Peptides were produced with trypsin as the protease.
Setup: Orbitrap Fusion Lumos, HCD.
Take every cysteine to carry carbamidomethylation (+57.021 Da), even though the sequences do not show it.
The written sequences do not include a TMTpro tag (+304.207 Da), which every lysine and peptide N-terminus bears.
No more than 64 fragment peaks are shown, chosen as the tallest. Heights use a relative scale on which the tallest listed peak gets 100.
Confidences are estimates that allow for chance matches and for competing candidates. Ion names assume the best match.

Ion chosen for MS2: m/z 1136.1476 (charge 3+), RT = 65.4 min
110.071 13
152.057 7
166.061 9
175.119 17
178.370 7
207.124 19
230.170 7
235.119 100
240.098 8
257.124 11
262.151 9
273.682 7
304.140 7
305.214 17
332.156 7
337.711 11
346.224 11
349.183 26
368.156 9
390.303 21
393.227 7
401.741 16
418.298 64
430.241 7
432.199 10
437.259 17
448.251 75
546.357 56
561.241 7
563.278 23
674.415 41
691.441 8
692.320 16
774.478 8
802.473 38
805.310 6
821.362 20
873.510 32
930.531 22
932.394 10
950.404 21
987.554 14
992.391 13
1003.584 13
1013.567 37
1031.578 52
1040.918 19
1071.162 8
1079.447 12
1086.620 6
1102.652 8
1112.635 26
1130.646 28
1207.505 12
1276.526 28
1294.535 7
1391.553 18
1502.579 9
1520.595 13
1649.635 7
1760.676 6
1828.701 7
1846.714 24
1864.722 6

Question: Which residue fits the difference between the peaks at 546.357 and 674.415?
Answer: The observed gap, 128.058, agrees with the residue mass of glutamine (Q), 128.059.

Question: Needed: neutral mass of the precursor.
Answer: It comes to 3405.421 Da, via (m/z − 1.00728) × 3.

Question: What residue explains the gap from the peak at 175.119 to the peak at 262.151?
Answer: The residue matching the gap of 87.032 is serine (S), residue mass 87.032.

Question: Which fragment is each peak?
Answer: 175.119 (y1), 262.151 (y2), 349.183 (y3), 448.251 (y4), 563.278 (y5), 692.320 (y6), 821.362 (y7), 950.404 (y8), 1079.447 (y9), 1207.505 (y10), 418.298 (b1), 546.357 (b2), 674.415 (b3), 802.473 (b4), 873.510 (b5), 930.531 (b6), 1031.578 (b7), 1130.646 (b8), 332.156 (y3-NH3), 430.241 (y4-H2O), 932.394 (y8-H2O), 1276.526 (y11-H3PO4), 1391.553 (y12-H3PO4), 1520.595 (y13-H3PO4), 1649.635 (y14-H3PO4), 1013.567 (b7-H2O), 1112.635 (b8-H2O), 390.303 (a1), 774.478 (a4), 1003.584 (a7), 1102.652 (a8), 207.124 (PH-CO internal), 235.119 (PH internal), 257.124 (QQ internal), 110.071 (imm(H)), 305.214 (tag ion)

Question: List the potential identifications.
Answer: IQQQAGTVPHS(+79.97)QEEDS(+79.97)QEEEEDVSSR
P(correct): 99%
Competing matches: none in contention

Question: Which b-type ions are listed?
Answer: b1, b2, b3, b4, b5, b6, b7 and b8.

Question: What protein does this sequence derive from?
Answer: Transmembrane protein 51 (Tmem51, Q99LG1), residues 99 to 124.